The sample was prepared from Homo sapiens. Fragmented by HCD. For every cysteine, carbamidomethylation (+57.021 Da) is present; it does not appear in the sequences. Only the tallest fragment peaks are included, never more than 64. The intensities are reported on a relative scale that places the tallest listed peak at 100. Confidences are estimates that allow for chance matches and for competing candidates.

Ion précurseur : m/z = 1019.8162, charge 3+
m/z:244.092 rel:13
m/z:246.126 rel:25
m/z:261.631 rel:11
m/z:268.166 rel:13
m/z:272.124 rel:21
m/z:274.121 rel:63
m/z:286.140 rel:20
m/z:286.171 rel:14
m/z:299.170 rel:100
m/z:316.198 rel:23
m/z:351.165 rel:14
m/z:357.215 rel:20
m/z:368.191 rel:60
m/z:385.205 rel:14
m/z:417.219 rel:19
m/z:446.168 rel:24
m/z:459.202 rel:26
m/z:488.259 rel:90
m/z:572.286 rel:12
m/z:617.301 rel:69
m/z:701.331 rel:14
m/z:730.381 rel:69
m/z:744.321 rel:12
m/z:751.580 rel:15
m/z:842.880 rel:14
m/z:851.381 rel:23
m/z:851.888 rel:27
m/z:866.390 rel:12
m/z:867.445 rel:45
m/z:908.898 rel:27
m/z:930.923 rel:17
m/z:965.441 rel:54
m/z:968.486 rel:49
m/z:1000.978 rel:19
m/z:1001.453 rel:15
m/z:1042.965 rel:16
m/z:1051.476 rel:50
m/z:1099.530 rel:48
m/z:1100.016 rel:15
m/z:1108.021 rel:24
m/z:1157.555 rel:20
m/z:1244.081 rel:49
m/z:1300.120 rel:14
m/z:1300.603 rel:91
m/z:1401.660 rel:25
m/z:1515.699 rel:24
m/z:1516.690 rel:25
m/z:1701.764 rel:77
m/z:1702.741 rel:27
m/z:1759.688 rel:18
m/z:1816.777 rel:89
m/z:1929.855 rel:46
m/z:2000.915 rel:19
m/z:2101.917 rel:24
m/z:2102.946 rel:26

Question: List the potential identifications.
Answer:
1) ANLCIGDVITAIDGENTSNMTHLEAQNR, 99%

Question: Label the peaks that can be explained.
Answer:
244.092  internal EN
246.126  internal LC-CO
272.124  internal GDV
274.121  internal LC
286.140  internal IGD
299.170  b(3)+
385.205  internal IGDV
417.219  y(3)+
446.168  internal CIGD
459.202  b(4)+
488.259  y(4)+
572.286  b(5)+
617.301  y(5)+
701.331  y(12)++
730.381  y(6)+
744.321  b(7)+
842.880  y(15)-NH3++
851.381  y(15)++
851.888  y(15)++ isotope
867.445  y(7)+
908.898  y(16)++
965.441  y(17)++
968.486  y(8)+
1042.965  y(19)-NH3++
1051.476  y(19)++
1099.530  y(9)+
1108.021  y(20)++
1157.555  y(21)++
1300.120  y(24)++
1300.603  y(11)+
1401.660  y(12)+
1515.699  y(13)+
1516.690  y(13)+ isotope
1701.764  y(15)+
1816.777  y(16)+
1929.855  y(17)+
2000.915  y(18)+
2101.917  y(19)+

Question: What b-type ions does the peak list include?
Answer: b3, b4, b5 and b7.

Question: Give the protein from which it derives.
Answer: PDZ and LIM domain protein 1 (PDLIM1, O00151), residues 42 to 69.

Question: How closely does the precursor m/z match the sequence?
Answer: The calculated value is m/z 1019.8170, and the resulting error is -0.8 ppm.

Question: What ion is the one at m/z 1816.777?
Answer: m/z 1816.777 is due to y(16)+, that is, the last 16 residues (DGENTSNMTHLEAQNR), charge 1+.